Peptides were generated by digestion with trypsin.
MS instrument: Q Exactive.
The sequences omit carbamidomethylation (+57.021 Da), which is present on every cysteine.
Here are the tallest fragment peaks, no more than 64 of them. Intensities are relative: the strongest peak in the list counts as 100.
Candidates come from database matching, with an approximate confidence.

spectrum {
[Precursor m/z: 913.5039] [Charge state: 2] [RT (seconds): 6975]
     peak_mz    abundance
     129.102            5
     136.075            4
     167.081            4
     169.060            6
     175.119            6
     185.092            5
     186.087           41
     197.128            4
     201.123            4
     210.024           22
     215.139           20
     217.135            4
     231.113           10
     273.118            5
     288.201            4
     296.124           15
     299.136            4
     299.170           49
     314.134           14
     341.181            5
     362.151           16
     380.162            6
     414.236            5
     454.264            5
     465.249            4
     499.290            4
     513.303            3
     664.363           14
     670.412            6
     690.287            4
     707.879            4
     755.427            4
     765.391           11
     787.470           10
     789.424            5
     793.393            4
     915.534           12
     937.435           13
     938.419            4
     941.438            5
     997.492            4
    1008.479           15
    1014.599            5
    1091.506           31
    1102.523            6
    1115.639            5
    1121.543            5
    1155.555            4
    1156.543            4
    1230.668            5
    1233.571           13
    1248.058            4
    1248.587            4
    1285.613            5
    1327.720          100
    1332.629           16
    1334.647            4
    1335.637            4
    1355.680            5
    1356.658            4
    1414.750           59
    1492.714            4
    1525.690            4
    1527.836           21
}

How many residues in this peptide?
17 residues long.

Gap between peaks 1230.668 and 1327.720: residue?
The step is 97.052; proline (P) has residue mass 97.053 and matches it.

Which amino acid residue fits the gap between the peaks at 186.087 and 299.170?
The spacing comes out at 113.083. That corresponds to leucine or isoleucine (L/I), residue mass 113.084.

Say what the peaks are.
175.119 y_1
288.201 y_2
787.470 y_7
915.534 y_8
1014.599 y_9
1115.639 y_10
1230.668 y_11
1327.720 y_12
664.363 y_12++
1414.750 y_13
707.879 y_13++
1527.836 y_14
186.087 b_2
299.170 b_3
499.290 b_5
169.060 b_2-NH3
167.081 internal SP-H2O
185.092 internal SP
201.123 internal LS
296.124 internal PDT-H2O
314.134 internal PDT

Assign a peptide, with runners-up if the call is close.
GQLLSPDTVQTELGVIR
Match probability: 99%

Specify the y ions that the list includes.
y1, y2, y7, y8, y9, y10, y11, y12, y13 and y14.